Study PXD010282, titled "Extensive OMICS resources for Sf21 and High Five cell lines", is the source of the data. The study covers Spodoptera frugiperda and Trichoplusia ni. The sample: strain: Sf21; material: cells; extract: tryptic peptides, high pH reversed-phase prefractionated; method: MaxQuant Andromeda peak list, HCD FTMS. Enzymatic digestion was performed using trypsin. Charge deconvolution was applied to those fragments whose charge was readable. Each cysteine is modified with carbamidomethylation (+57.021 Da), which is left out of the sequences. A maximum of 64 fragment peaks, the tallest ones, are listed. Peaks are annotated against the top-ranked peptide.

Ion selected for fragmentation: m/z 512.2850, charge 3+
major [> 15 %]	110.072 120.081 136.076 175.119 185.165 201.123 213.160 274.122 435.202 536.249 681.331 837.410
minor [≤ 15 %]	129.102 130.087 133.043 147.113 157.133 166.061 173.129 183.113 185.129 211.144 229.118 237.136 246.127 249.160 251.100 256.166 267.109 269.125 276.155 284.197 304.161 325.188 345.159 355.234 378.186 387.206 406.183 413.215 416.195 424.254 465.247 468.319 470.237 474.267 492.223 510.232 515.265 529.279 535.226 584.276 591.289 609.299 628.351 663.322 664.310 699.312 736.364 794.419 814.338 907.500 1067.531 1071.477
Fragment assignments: 147.113 -> y1; 276.155 -> y2; 413.215 -> y3; 470.237 -> y4; 584.276 -> y5; 681.331 -> y6; 794.419 -> y7; 907.500 -> y8; 1067.531 -> y9; 213.160 -> b2; 284.197 -> b3; 355.234 -> b4; 468.319 -> b5; 628.351 -> b6; 129.102 -> y1-H2O; 130.087 -> y1-NH3; 663.322 -> y6-H2O; 664.310 -> y6-NH3; 185.165 -> a2; 256.166 -> LAA internal; 269.125 -> PNG internal; 325.188 -> IPN internal; 345.159 -> AIC internal; 387.206 -> ICL internal; 406.183 -> PNGH internal; 416.195 -> AAIC internal; 535.226 -> PNGHE internal; 110.072 -> immonium H; 133.043 -> immonium C(cam)
Match: VLAAICLIPNGHEK
How sure: very high, 99%
Alternative assignments: none in contention
Chemical formula: C68H115N19O19S | Theoretical neutral mass: 1533.8337 Da | Error: -0.4 ppm | Matched intensity: 47% | Backbone bonds with an ion: 12 of 13 | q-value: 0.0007